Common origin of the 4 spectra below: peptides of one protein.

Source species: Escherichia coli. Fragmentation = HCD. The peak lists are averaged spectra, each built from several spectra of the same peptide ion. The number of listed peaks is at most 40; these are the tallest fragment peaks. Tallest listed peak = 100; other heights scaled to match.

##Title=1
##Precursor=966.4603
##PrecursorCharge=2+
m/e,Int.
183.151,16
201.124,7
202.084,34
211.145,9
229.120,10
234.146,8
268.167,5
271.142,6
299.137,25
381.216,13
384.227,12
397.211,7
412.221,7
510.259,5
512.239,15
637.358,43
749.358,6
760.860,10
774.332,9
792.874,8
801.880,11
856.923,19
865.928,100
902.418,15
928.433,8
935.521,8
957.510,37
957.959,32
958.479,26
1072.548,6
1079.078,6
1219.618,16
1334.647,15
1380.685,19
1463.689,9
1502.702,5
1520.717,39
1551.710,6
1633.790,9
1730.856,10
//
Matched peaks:
234.146: y2
381.216: y3
510.259: y4
1072.548: y8
1219.618: y9
1334.647: y10
1463.689: y11
1520.717: y12
760.860: y12++
1633.790: y13
1730.856: y14
865.928: y14++
202.084: b2
299.137: b3
412.221: b4
1551.710: b13
1502.702: y12-H2O
856.923: y14-H2O++
271.142: a3
384.227: a4
957.959: precursor-NH3++
183.151: PL-CO internal
211.145: PL internal
268.167: PLG internal
397.211: PLGE internal
512.239: PLGED internal
Putative IDs: {"SNPLGEDFDYRKEFSK": 0.99}

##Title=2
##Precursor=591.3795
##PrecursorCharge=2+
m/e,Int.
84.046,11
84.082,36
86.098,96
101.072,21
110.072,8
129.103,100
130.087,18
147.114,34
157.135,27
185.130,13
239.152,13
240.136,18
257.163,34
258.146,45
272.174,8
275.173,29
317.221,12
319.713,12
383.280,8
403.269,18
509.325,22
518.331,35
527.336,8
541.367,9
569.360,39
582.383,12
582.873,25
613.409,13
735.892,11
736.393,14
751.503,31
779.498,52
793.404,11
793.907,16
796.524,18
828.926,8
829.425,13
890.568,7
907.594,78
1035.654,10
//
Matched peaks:
147.114: y1
275.173: y2
403.269: y3
613.409: y5
383.280: b3
569.360: b4
779.498: b6
907.594: b7
1035.654: b8
518.331: b8++
129.103: y1-H2O
130.087: y1-NH3
257.163: y2-H2O
258.146: y2-NH3
890.568: b7-NH3
509.325: b8-H2O++
541.367: a4
751.503: a6
582.383: precursor-H2O++
582.873: precursor-NH3++
84.046: Q-NH3 immonium
84.082: K-NH3 immonium
86.098: L/I immonium
101.072: Q immonium
Putative IDs: {"RLLWPIKQK": 0.99}

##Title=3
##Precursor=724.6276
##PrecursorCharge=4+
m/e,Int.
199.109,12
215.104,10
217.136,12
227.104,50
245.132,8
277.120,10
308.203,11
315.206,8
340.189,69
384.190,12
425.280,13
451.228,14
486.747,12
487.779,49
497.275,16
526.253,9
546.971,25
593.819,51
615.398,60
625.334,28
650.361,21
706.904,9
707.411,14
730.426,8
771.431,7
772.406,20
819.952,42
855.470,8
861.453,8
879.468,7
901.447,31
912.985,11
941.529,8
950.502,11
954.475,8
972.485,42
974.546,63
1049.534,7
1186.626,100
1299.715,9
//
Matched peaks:
615.398: y5
308.203: y5++
730.426: y6
974.546: y8
487.779: y8++
1186.626: y10
593.819: y10++
1299.715: y11
650.361: y11++
706.904: y12++
771.431: y13++
819.952: y14++
546.971: y14+++
855.470: y15++
912.985: y16++
384.190: b5
497.275: b6
625.334: b7
772.406: b8
901.447: b9
972.485: b10
954.475: b10-H2O
199.109: PE-CO internal
215.104: VD internal
217.136: PF-CO internal
227.104: PE internal
245.132: PF internal
277.120: FE internal
340.189: PEI internal
707.411: y12++ 13C
Putative IDs: {"SPAGAIQFEAVDAPEIIPDPFDPSKKR": 0.98}

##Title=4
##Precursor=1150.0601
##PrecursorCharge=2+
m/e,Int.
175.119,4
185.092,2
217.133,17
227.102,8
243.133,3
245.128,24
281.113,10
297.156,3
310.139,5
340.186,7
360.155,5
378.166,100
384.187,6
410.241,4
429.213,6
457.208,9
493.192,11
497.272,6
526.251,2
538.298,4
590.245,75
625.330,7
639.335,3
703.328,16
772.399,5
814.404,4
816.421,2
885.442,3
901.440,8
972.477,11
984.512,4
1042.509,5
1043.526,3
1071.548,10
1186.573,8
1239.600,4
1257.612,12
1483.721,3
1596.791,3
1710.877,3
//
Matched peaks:
281.113: y2
378.166: y3
493.192: y4
590.245: y5
703.328: y6
816.421: y7
1042.509: y9
185.092: b2
384.187: b5
497.272: b6
625.330: b7
772.399: b8
901.440: b9
972.477: b10
1071.548: b11
1186.573: b12
1257.612: b13
1596.791: b16
360.155: y3-H2O
1239.600: b13-H2O
217.133: PF-CO internal
227.102: PE internal
243.133: EI internal
245.128: PF internal
297.156: PAGA internal
310.139: PDP internal
340.186: PEI internal
410.241: PAGAI internal
457.208: PDPF internal
538.298: PAGAIQ internal
1043.526: y9 13C
Putative IDs: {"SPAGAIQFEAVDAPEIIPDPFD": 0.99}

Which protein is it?
Catalase-peroxidase (katG, P13029).

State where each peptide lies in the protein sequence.
SNPLGEDFDYRKEFSK (53-68), RLLWPIKQK (144-152), SPAGAIQFEAVDAPEIIPDPFD (343-364), SPAGAIQFEAVDAPEIIPDPFDPSKKR (343-369).

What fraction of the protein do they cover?
52 out of 726 residues (7%).